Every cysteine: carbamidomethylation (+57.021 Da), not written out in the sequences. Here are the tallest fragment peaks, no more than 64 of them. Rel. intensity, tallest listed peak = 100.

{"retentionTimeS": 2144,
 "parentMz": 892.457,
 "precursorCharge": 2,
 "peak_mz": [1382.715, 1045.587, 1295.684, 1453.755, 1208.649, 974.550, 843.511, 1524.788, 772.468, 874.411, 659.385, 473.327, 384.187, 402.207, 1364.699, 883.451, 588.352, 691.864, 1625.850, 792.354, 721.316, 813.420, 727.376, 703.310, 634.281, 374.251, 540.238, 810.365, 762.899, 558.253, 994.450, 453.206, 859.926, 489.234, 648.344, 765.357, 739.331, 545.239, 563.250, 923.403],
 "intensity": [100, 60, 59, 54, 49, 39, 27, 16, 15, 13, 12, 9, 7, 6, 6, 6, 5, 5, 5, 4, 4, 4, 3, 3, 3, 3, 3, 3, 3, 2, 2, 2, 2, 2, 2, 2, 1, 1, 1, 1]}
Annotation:
m/z 374.251: y3
m/z 384.187: b5-H2O
m/z 473.327: y4
m/z 489.234: b6
m/z 558.253: b7-H2O
m/z 588.352: y5
m/z 648.344: y12++
m/z 659.385: y6
m/z 691.864: y13++
m/z 721.316: b8-H2O
m/z 727.376: y14++
m/z 739.331: b8
m/z 762.899: y15++
m/z 772.468: y7
m/z 792.354: b9-H2O
m/z 810.365: b9
m/z 813.420: y16++
m/z 843.511: y8
m/z 883.451: p-H2O++
m/z 923.403: b10-H2O
m/z 974.550: y9
m/z 1045.587: y10
m/z 1208.649: y11
m/z 1295.684: y12
m/z 1364.699: y13-H2O
m/z 1382.715: y13
m/z 1453.755: y14
m/z 1524.788: y15
m/z 1625.850: y16
Candidates:
1) SATAASSYAMALADVAKR, 0.99
PTMs: none; Formula: C75H126N22O26S; Theoretical neutral mass: 1782.8934 Da; Share of listed intensity explained: 93%; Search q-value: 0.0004; Organism: Arabidopsis thaliana; Measured neutral mass: 1782.899 Da; Residues the ladder does not order: S1-A2, A16-R18

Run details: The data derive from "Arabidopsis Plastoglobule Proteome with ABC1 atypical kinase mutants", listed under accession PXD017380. This sample is of Arabidopsis thaliana origin. Recorded for this sample: strain: Col-0; time: 2.5 weeks growth; medium: soil, 16 hour photoperiod. Digestion was done with trypsin. For these measurements the instrument was Q Exactive.